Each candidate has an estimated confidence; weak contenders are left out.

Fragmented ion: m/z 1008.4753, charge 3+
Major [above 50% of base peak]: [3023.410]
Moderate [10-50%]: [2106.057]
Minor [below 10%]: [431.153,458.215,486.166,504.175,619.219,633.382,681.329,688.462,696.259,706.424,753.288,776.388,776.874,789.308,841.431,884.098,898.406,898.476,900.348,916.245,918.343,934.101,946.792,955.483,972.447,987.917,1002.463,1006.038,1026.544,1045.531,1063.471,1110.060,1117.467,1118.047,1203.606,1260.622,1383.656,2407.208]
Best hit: GMADEDGLEPTIDKPPEDSQPLEMVGPR
How sure: 90%
Modifications: none
Chemical formula: C127H203N33O48S2
Precursor error: +4.7 ppm
Backbone bonds with an ion: 7 of 27
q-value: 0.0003
Fragment matches: y8+ 898.48; y9+ 1026.54; y14++ 776.39; y19+ 2106.06; y20++ 1118.05; y23++ 1260.62; b5+ 504.18; b8+ 789.31; b9+ 918.34; b17++ 898.41; b20++ 1063.47; b5-H2O+ 486.17; b9-H2O+ 900.35; p-H2O+++ 1002.46; p+ 3023.41

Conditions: Cleavage enzyme: trypsin.